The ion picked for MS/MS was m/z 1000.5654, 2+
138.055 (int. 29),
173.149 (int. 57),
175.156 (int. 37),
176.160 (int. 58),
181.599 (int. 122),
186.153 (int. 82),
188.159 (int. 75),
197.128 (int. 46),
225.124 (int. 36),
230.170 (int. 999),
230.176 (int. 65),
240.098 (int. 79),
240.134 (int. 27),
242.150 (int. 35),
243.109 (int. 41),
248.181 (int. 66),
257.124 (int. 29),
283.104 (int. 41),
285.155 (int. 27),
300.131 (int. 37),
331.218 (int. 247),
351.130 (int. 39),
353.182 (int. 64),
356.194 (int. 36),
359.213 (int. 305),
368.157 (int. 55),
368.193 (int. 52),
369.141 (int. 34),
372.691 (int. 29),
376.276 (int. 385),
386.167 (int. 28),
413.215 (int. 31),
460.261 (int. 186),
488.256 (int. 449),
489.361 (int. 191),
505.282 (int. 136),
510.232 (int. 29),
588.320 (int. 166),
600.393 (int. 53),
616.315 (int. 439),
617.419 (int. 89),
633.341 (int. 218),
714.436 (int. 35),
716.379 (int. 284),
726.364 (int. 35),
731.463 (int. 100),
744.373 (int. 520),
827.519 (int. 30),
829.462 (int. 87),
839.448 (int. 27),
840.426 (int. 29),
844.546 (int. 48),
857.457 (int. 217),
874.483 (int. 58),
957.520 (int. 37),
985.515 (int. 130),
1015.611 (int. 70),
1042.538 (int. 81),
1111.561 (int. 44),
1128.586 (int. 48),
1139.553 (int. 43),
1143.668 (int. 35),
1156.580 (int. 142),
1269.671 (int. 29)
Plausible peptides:
1. (tmt)-EEQQLQGNINQLK(tmt) (confidence 99%)
Mods: a TMT 6/10/11-plex tag on the N-terminus and a TMT 6/10/11-plex tag on K13
Mass error: +2.9 ppm
Bonds covered: 12 of 12
Neutral mass: 1999.116 Da
Residues whose order the peaks leave open: none
Peaks accounted for:
  230.17 cleaved tag
  242.15 int QL
  243.11 int NQ
  257.12 int QQ
  285.16 int GNI
  300.13 int QGN
  331.22 a1
  356.19 int INQ
  359.21 b1
  368.16 int EQQ-H2O
  376.28 y1
  386.17 int EQQ
  413.22 int LQGN
  460.26 a2
  488.26 b2
  489.36 y2
  588.32 a3
  600.39 y3-NH3
  616.32 b3
  617.42 y3
  714.44 y4-NH3
  716.38 a4
  726.36 b4-H2O
  731.46 y4
  744.37 b4
  827.52 y5-NH3
  829.46 a5
  839.45 b5-H2O
  840.43 b5-NH3
  844.55 y5
  857.46 b5
  957.52 a6
  985.52 b6
  1015.61 y7
  1042.54 b7
  1128.59 a8
  1139.55 b8-NH3
  1143.67 y8
  1156.58 b8
  1269.67 b9

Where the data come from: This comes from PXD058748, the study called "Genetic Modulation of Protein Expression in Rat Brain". Organism of origin: Rattus norvegicus. Recorded for this sample: material: whole brain. The enzyme used for digestion was trypsin. MS/MS on Orbitrap Fusion, fragmentation by HCD.